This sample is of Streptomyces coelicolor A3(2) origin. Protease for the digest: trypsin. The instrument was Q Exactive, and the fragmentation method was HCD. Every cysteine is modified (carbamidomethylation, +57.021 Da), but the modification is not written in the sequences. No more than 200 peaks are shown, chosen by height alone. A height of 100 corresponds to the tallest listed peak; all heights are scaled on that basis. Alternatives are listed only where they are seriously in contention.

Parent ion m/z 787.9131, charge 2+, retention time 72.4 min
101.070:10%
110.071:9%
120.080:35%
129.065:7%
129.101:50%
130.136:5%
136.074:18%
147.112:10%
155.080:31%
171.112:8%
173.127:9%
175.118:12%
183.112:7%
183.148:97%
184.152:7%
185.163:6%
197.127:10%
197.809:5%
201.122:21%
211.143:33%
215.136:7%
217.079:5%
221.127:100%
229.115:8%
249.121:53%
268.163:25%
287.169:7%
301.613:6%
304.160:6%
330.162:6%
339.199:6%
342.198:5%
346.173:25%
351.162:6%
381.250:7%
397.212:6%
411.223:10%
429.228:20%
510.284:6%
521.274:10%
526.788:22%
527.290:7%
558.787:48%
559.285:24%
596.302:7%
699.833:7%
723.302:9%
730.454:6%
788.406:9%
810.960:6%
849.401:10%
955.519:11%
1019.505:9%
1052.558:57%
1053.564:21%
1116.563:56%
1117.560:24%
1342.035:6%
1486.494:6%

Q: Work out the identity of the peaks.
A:
| m/z | ion |
|---|---|
| 147.112 | y1 |
| 351.162 | y3 |
| 521.274 | y5 |
| 849.401 | y8 |
| 1019.505 | y10 |
| 1116.563 | y11 |
| 558.787 | y11^2+ |
| 249.121 | b2 |
| 346.173 | b3 |
| 129.101 | y1-H2O |
| 287.169 | y3-CH4SO |
| 955.519 | y10-CH4SO |
| 1052.558 | y11-CH4SO |
| 526.788 | y11-CH4SO^2+ |
| 221.127 | a2 |
| 268.163 | internal-IPG |
| 339.199 | internal-PGLA |
| 596.302 | internal-PGLAEQ |
| 101.070 | Q immonium |
| 120.080 | F immonium |
| 527.290 | y11-CH4SO^2+ M+1 |
| 559.285 | y11^2+ M+1 |
| 1053.564 | y11-CH4SO M+1 |
| 1117.560 | y11 M+1 |

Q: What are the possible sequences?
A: TFPIPGLAEQGIGM(ox)K (confidence 99%)

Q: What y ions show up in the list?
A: y1, y3, y5, y8, y10 and y11.